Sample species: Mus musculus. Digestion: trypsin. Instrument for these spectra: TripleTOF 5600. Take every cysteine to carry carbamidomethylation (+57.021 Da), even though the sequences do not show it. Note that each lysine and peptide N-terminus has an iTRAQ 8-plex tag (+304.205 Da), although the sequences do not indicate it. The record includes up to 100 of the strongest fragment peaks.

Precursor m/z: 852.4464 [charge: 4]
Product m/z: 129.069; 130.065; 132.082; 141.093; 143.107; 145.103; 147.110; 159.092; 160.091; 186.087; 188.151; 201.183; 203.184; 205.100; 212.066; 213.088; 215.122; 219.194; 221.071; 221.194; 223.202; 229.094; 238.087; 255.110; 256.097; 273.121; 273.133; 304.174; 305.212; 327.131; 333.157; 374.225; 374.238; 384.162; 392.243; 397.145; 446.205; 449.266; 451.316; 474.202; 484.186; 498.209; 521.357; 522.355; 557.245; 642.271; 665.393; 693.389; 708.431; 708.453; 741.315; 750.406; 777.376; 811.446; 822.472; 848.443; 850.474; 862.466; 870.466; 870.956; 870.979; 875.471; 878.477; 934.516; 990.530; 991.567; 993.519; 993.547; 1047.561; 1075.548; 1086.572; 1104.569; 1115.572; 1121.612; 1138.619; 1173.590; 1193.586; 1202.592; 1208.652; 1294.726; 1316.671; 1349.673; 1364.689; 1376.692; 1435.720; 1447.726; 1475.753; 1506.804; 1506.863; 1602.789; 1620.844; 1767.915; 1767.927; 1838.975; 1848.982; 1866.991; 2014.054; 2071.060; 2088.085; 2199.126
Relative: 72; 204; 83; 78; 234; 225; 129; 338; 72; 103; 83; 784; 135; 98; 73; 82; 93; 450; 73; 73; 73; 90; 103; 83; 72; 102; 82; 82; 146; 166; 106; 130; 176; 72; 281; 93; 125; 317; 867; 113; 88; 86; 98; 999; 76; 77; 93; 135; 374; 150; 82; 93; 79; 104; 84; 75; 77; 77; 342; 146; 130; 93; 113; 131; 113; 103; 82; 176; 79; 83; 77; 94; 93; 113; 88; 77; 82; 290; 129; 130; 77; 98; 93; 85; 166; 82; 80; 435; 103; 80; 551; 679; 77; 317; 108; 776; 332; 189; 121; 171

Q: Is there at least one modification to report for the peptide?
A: No modifications to list.

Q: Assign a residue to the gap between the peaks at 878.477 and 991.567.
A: The separation is 113.090, consistent with leucine or isoleucine (L/I) at residue mass 113.084.

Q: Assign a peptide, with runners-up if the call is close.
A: SGPFGQIFRPDNFVFGQSGAGNNWAK (prob. 0.99)

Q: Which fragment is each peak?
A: {"159.09": "immonium W", "186.09": "internal-GQ", "213.09": "internal-PD", "229.09": "internal-NN", "255.11": "internal-GQS-H2O", "273.12": "internal-GQS", "305.21": "intact tag", "327.13": "internal-PDN", "333.16": "internal-FGQ", "392.24": "b1+", "449.27": "b2+", "451.32": "y1+", "474.20": "internal-PDNF", "522.36": "y2+", "665.39": "a4+", "693.39": "b4+", "708.43": "y3+", "750.41": "b5+", "822.47": "y4+", "850.47": "a6+", "875.47": "b13-H2O++", "878.48": "b6+", "991.57": "b7+", "993.55": "y6+", "1047.56": "y7-NH3+", "1104.57": "y8-NH3+", "1121.61": "y8+", "1138.62": "b8+", "1208.65": "y9+", "1294.73": "b9+", "1376.69": "y11-NH3+", "1506.80": "b11+", "1620.84": "b12+", "1767.92": "b13+", "1848.98": "b14-H2O+", "1866.99": "b14+", "2014.05": "b15+", "2071.06": "b16+", "2199.13": "b17+"}

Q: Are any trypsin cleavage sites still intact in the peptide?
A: There are none.

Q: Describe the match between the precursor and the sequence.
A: From the calculated m/z, 852.4440, an error of +2.8 ppm follows.

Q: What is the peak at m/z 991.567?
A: For m/z 991.567, the assignment is b7+: the first 7 residues (SGPFGQI), charge 1+.

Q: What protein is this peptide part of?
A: Tubulin beta-4A chain (Tubb4a, Q9D6F9), residues 78 to 103 (not unique: other genes encoding it, 4).